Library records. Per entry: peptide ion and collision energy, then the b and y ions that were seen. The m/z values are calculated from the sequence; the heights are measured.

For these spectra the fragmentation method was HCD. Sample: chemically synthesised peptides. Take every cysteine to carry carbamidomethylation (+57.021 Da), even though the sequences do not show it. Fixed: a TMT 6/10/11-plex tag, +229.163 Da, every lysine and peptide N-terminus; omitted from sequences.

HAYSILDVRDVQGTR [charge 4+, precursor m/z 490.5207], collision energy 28
175.12 = 5% (y(1))
184.12 = 3% (b(1)^2+)
219.64 = 5% (b(2)^2+)
301.17 = 9% (b(3)^2+)
333.19 = 2% (y(3))
344.68 = 17% (b(4)^2+)
367.23 = 15% (b(1))
386.88 = 2% (y(10)^3+)
401.23 = 5% (b(5)^2+)
416.23 = 1% (y(7)^2+)
424.57 = 1% (y(11)^3+)
438.27 = 38% (b(2))
457.77 = 1% (b(6)^2+)
461.25 = 2% (y(4))
465.76 = 100% (y(8)^2+)
515.28 = 15% (b(7)^2+)
523.27 = 32% (y(9)^2+)
560.32 = 4% (y(5))
579.81 = 51% (y(10)^2+)
601.33 = 7% (b(3))
636.36 = 18% (y(11)^2+)
679.87 = 41% (y(12)^2+)
688.36 = 13% (b(4))
761.40 = 5% (y(13)^2+)
801.45 = 4% (b(5))

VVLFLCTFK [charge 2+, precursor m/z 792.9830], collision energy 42
329.24 = 100% (b(1))
376.28 = 37% (y(1))
428.31 = 89% (b(2))
523.34 = 24% (y(2))
541.39 = 65% (b(3))
624.39 = 21% (y(3))
688.46 = 41% (b(4))
784.42 = 27% (y(4))
801.54 = 15% (b(5))
897.51 = 16% (y(5))
961.57 = 6% (b(6))
1044.57 = 15% (y(6))
1062.62 = 3% (b(7))
1157.66 = 8% (y(7))
1256.73 = 5% (y(8))

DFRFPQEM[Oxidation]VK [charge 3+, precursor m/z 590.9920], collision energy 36
324.69 = 79% (b(3)^2+)
345.20 = 100% (b(1))
376.28 = 87% (y(1))
398.22 = 19% (b(4)^2+)
440.24 = 2% (y(5)^2+)
446.75 = 10% (b(5)^2+)
475.34 = 67% (y(2))
488.77 = 13% (y(6)^2+)
492.27 = 15% (b(2))
510.78 = 21% (b(6)^2+)
562.30 = 13% (y(7)^2+)
575.30 = 65% (b(7)^2+)
622.38 = 17% (y(3))
640.36 = 35% (y(8)^2+)
648.37 = 12% (b(3))
648.82 = 10% (b(8)^2+)
698.35 = 4% (b(9)^2+)
713.89 = 40% (y(9)^2+)
751.42 = 23% (y(4))
879.48 = 8% (y(5))
892.49 = 2% (b(5))
976.53 = 10% (y(6))
1020.55 = 4% (b(6))
1123.60 = 6% (y(7))
1149.59 = 10% (b(7))